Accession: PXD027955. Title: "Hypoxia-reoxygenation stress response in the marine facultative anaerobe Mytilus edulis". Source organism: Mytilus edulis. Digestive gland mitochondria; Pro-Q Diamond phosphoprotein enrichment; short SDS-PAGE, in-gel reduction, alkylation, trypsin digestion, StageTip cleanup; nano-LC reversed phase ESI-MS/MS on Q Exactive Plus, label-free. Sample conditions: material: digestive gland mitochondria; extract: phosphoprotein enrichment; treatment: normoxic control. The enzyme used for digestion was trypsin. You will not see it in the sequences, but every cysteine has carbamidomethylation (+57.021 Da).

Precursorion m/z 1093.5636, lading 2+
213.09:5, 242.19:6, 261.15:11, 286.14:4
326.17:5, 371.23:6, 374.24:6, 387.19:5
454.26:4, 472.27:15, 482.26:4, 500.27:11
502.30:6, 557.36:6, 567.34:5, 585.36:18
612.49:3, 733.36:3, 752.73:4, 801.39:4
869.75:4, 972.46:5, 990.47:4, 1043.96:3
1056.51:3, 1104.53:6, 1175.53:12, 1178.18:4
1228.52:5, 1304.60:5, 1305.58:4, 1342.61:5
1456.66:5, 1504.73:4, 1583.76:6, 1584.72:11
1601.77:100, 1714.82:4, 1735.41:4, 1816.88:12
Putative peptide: IKETLPSLEANEETEQINK
Est. probability: 0.99
Not ruled out: none in contention
Modifications: none
Chemical formula: C93H156N24O36
Calculated mass: 2185.1114 Da
Precursor error: +0.6 ppm
Cleavages seen: 11 of 18
From protein: Vacuolar protein sorting-associated protein 35 (MEDL_10912, A0A8S3QNE7)
Residues: 753-771
Precursor neutral mass: 2185.113 Da
Fragment assignments: 261.15 y2, 374.24 y3, 502.30 y4, 990.47 y8, 1104.53 y9, 1304.60 y11, 1504.73 y13, 1601.77 y14, 801.39 y14(2+), 1714.82 y15, 242.19 b2, 371.23 b3, 472.27 b4, 585.36 b5, 972.46 y8-H2O, 1583.76 y14-H2O, 1584.72 y14-NH3, 454.26 b4-H2O, 567.34 b5-H2O, 557.36 a5